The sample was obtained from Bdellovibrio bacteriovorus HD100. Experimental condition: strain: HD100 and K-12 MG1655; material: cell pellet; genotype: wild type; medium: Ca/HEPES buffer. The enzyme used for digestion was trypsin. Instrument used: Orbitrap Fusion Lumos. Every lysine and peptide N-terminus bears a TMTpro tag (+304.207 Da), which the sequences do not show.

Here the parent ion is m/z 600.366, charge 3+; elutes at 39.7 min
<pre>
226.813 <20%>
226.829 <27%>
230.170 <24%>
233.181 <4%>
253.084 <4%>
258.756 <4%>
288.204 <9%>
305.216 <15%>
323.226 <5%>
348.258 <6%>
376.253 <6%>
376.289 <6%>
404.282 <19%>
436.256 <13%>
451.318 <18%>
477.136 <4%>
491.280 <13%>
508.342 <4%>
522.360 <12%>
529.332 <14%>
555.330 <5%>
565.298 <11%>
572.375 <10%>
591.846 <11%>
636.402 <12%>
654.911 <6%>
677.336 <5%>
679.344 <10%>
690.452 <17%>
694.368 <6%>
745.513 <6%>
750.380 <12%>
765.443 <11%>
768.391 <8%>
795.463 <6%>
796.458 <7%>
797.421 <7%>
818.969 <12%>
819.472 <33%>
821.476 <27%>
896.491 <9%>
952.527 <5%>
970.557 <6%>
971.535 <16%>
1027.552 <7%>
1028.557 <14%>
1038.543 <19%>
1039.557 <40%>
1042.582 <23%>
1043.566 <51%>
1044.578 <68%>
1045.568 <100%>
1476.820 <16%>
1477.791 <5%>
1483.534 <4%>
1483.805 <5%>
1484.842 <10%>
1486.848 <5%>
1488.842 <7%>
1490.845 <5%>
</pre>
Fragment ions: y1 (451.318), y2 (522.360), y4 (690.452), y7^2 (654.911), b1 (376.253), b2 (491.280), b4 (677.336), b5^2 (555.330), a1 (348.258), whole tag (305.216)
Shortlist:
  ADGEKPAAK - 90%
Modified residues: only the fixed ones
Elemental formula: C61[13C]21H138N14[15N]6O23
Calculated monoisotopic mass: 1798.0770 Da
Matched intensity: 12%
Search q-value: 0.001
Organism: Bdellovibrio bacteriovorus
Precursor neutral mass: 1798.076 Da